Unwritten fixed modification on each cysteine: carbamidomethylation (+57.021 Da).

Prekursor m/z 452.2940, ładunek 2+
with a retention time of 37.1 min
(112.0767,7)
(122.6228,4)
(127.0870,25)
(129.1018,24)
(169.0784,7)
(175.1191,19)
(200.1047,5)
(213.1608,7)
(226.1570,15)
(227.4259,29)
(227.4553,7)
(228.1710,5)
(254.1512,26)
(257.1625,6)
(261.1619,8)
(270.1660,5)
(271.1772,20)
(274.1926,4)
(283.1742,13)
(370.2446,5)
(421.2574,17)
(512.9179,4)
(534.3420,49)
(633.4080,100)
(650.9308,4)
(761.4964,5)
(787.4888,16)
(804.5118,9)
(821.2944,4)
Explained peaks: 175.1191 (y1); 213.1608 (int(VL)); 254.1512 (b2-NH3); 257.1625 (y2-NH3); 261.1619 (int(LF)); 271.1772 (b2); 370.2446 (b3); 421.2574 (y3); 534.3420 (y4); 633.4080 (y5); 787.4888 (y6-NH3); 804.5118 (y6)
Likeliest peptide: VK(carb)VLFVR
Est. probability: 0.85
Also possible: none
Theoretical neutral mass: 902.5702 Da
Share of listed intensity explained: 63%
Precursor neutral mass: 902.573 Da

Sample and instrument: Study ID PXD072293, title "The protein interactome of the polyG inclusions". Biological source: Homo sapiens. The sample: strain: HEK293T; material: cells; genotype: nuclear polyG-EGFP overexpression; treatment: transfection with polyG-EGFP plasmid; time: 48 hours post transfection; extract: purified sarcosyl-insoluble inclusion fraction. For digestion, trypsin was used. For these measurements the instrument was timsTOF Pro and fragmentation was done by HCD.